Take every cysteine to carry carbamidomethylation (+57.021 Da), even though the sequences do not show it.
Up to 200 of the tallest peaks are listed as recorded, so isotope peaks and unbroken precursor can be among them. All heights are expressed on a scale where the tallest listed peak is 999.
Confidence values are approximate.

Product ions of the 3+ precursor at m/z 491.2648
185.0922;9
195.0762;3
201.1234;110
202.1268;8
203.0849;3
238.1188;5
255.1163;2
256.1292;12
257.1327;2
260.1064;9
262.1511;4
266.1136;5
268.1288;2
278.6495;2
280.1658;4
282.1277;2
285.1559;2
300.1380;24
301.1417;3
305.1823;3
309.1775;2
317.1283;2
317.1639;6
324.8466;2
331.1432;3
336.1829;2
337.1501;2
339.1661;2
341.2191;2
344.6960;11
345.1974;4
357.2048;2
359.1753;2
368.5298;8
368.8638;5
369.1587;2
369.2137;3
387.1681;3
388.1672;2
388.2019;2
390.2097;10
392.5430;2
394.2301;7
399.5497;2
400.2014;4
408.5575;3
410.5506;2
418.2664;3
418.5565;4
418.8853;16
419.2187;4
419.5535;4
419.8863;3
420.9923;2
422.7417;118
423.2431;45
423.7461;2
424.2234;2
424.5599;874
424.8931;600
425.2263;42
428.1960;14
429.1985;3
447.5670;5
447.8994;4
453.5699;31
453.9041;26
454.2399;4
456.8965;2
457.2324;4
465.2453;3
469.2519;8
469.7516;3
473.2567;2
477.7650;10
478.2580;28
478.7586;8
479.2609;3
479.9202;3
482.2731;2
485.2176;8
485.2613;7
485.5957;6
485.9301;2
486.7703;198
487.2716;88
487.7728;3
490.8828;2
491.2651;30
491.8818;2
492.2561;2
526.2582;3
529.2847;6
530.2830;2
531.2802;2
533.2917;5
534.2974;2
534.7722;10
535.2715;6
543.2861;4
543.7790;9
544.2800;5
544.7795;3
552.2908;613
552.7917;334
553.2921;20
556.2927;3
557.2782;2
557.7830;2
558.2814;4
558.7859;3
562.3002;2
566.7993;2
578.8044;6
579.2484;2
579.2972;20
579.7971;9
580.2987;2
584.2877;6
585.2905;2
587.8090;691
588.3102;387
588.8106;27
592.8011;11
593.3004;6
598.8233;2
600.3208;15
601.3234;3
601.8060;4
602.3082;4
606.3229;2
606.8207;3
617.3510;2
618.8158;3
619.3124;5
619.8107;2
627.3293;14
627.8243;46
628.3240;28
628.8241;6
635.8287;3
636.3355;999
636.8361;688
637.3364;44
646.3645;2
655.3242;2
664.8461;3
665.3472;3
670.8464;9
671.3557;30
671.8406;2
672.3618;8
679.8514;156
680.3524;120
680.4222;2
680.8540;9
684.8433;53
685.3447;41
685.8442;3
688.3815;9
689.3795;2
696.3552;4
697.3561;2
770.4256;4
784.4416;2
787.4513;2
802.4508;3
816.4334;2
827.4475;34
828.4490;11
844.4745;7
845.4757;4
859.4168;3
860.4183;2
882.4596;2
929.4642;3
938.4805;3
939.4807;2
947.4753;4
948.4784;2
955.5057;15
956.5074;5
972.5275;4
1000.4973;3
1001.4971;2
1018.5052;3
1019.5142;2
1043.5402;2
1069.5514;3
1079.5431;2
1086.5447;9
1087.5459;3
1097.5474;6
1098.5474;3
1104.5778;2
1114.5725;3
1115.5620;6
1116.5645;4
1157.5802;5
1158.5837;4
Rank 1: LSPAMQGVAARQSR
Chance of being right: 0.99
Elemental formula: C60H106N22O19S
Calculated mass: 1470.7725 Da
Share of listed intensity explained: 94%
Bond coverage: 11 of 13
Protein's organism: Chaetomium thermophilum
Observed mass: 1470.773 Da
Order not shown by the fragments: A10-R11, S13-R14
Matched peaks:
185.0922 → SP internal
201.1234 → b2
202.1268 → b2 iso1
203.0849 → AM internal
238.1188 → SPA-18 internal
256.1292 → SPA internal
257.1327 → SPA internal iso1
260.1064 → MQ internal
262.1511 → y2
280.1658 → b3-18
285.1559 → QGV internal
300.1380 → PAM internal
301.1417 → PAM internal iso1
309.1775 → y5^2+
317.1283 → MQG internal
331.1432 → AMQ internal
336.1829 → y6-17^2+
341.2191 → a4
344.6960 → y6^2+
345.1974 → y6^2+ iso1
369.2137 → b4
387.1681 → SPAM internal
388.1672 → AMQG internal
390.2097 → y3
394.2301 → y7^2+
422.7417 → y8^2+
423.2431 → y8^2+ iso1
423.7461 → y8^2+ iso2
424.5599 → y12^3+
424.8931 → y12^3+ iso1
425.2263 → y12^3+ iso2
428.1960 → PAMQ internal
429.1985 → PAMQ internal iso1
453.5699 → y13^3+
453.9041 → y13^3+ iso1
454.2399 → y13^3+ iso2
477.7650 → y9-18^2+
478.2580 → y9-17^2+
478.7586 → y9-17^2+ iso1
479.2609 → y9-17^2+ iso2
485.2176 → PAMQG internal
485.2613 → prec-18^3+
485.5957 → prec-18^3+ iso1
485.9301 → prec-18^3+ iso2
486.7703 → y9^2+
487.2716 → y9^2+ iso1
487.7728 → y9^2+ iso2
491.2651 → prec^3+
529.2847 → y4-17
530.2830 → y4-17 iso1
543.2861 → y10-18^2+
543.7790 → y10-17^2+
544.2800 → y10-17^2+ iso1
544.7795 → y10-17^2+ iso2
552.2908 → y10^2+
552.7917 → y10^2+ iso1
553.2921 → y10^2+ iso2
578.8044 → y11-18^2+
579.2972 → y11-17^2+
579.7971 → y11-17^2+ iso1
580.2987 → y11-17^2+ iso2
584.2877 → PAMQGV internal
585.2905 → PAMQGV internal iso1
587.8090 → y11^2+
588.3102 → y11^2+ iso1
588.8106 → y11^2+ iso2
600.3208 → y5-17
601.3234 → y5-17 iso1
617.3510 → y5
627.3293 → y12-18^2+
627.8243 → y12-17^2+
628.3240 → y12-17^2+ iso1
628.8241 → y12-17^2+ iso2
636.3355 → y12^2+
636.8361 → y12^2+ iso1
637.3364 → y12^2+ iso2
670.8464 → y13-18^2+
671.3557 → y6-17
672.3618 → y6-17 iso1
679.8514 → y13^2+
680.3524 → y13^2+ iso1
680.8540 → y13^2+ iso2
688.3815 → y6
689.3795 → y6 iso1
770.4256 → y7-17
787.4513 → y7
827.4475 → y8-17
828.4490 → y8-17 iso1
844.4745 → y8
845.4757 → y8 iso1
955.5057 → y9-17
956.5074 → y9-17 iso1
972.5275 → y9
1086.5447 → y10-17
1087.5459 → y10-17 iso1
1157.5802 → y11-17
1158.5837 → y11-17 iso1

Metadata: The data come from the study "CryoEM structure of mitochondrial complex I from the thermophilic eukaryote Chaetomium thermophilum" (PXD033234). The sample was sourced from Thermochaetoides thermophila. Experimental condition: material: purified mitochondrial complex I. Digestion: trypsin. Fragmentation was carried out by HCD, with Orbitrap Fusion Lumos as the instrument.